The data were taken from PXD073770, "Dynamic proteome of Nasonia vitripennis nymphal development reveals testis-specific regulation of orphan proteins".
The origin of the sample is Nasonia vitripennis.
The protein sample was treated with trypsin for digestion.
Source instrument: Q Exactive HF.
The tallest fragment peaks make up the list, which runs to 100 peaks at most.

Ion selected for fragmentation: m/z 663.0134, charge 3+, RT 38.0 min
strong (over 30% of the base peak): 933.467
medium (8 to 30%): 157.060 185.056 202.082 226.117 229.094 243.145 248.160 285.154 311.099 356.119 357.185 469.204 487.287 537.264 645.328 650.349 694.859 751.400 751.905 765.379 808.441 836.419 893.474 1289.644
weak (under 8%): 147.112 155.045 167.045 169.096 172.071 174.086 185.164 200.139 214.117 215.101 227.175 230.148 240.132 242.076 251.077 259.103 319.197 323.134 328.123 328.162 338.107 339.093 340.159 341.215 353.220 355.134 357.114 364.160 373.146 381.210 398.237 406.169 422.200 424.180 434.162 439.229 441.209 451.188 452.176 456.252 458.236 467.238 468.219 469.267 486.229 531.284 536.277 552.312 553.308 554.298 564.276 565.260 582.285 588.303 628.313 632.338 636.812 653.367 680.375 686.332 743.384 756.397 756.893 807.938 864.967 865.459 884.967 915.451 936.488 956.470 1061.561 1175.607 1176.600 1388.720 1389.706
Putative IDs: {"SNGNLLVNNKPADYPAATK": "confident"}
Modifications: none
Chemical formula: C86H139N25O29
Calculated mass: 1986.0171 Da
Error: +0.7 ppm
Explained intensity: 76%
Bonds covered: 16 of 18
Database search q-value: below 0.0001
Protein match: Apolipophorins (100120378, A0A7M7G5E8)
Residues: 2875-2893
Measured neutral mass: 1986.018 Da
Order taken from the database: S1-N2, P15-A16
Peaks accounted for:
mz,ion
933.47,y9
751.91,y14++ iso1
751.40,y14++
487.29,y5
650.35,y6
694.86,y13++
202.08,b2
356.12,b4-NH3
893.47,y17++
469.20,b5-NH3
808.44,y15++ iso1
185.06,b2-NH3
243.15,int(NK)
645.33,y12++
248.16,y2
1289.64,y12
285.15,int(GNL)
229.09,int(NN)
836.42,y8
765.38,y7
357.19,int(NNK)
486.23,b5
467.24,y9++
259.10,b3
172.07,int(NG)
807.94,y15++
1061.56,y10
319.20,y3
582.29,b6-NH3
915.45,y9-H2O
1388.72,y13
373.15,b4
242.08,b3-NH3
214.12,int(VN)
147.11,y1
355.13,b4-H2O
328.16,int(VNN)
884.97,y17-NH3++
240.13,int(PAA)
632.34,y6-H2O
468.22,b5-H2O
864.97,y16++
174.09,a2
531.28,y10++
636.81,y12-NH3++
1175.61,y11
341.22,int(NLL)
588.30,y11++
680.38,b7-H2O
227.18,int(LL)
458.24,y9-H2O++
230.15,y2-H2O
398.24,int(GNLL)
169.10,int(PA)